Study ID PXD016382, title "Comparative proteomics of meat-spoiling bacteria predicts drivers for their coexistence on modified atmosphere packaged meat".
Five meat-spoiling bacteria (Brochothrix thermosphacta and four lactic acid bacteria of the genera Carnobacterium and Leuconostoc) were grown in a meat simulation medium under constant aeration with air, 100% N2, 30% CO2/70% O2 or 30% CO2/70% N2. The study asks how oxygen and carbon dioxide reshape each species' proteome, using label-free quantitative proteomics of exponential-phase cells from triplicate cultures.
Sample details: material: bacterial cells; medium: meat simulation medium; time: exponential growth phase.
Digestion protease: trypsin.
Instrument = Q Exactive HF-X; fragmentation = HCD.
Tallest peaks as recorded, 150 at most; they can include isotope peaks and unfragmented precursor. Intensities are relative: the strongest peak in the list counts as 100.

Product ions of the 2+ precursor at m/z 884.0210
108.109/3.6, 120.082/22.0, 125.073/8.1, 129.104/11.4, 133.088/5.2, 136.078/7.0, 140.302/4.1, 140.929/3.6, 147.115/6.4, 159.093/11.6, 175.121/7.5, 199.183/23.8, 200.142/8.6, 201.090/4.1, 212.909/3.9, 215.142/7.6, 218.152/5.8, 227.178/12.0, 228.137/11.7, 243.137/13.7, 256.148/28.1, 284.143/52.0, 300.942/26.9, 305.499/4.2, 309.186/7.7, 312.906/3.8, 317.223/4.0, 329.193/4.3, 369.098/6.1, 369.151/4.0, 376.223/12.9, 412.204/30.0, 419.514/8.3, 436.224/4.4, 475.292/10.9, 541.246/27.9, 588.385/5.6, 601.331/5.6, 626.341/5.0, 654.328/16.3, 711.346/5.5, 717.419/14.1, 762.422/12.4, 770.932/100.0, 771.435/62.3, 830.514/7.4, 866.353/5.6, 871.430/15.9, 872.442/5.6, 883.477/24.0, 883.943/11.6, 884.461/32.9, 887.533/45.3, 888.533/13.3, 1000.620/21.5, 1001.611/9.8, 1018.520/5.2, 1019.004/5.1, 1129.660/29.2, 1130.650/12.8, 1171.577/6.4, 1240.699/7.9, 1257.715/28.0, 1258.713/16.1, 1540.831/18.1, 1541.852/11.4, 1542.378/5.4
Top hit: LIPWQELGIEIVGTAK
Probability: 99%
Next best: none close
PTMs: none
Formula: C83H135N19O23
Share of listed intensity explained: 65%
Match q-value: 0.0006
Protein: Response regulator transcription factor (RAK27_07255, A0AAW9K2D2)
Measured neutral mass: 1766.027 Da
Residues the ladder does not order: P3-W4, G13-T14
Identified fragments:
129.104	y1-H2O
147.115	y1
159.093	immonium W
199.183	a2
200.142	y2-H2O
215.142	int(EL-CO)
218.152	y2
227.178	b2
243.137	int(EL)
256.148	int(PW-CO)
284.143	int(PW)
376.223	y4
412.204	int(PWQ)
475.292	y5
541.246	int(PWQE)
588.385	y6
654.328	int(PWQEL)
717.419	y7
762.422	y14-NH3++
770.932	y14++
771.435	y14++ isotope
830.514	y8
887.533	y9
888.533	y9 isotope
1000.620	y10
1129.660	y11
1240.699	y12-NH3
1257.715	y12
1258.713	y12 isotope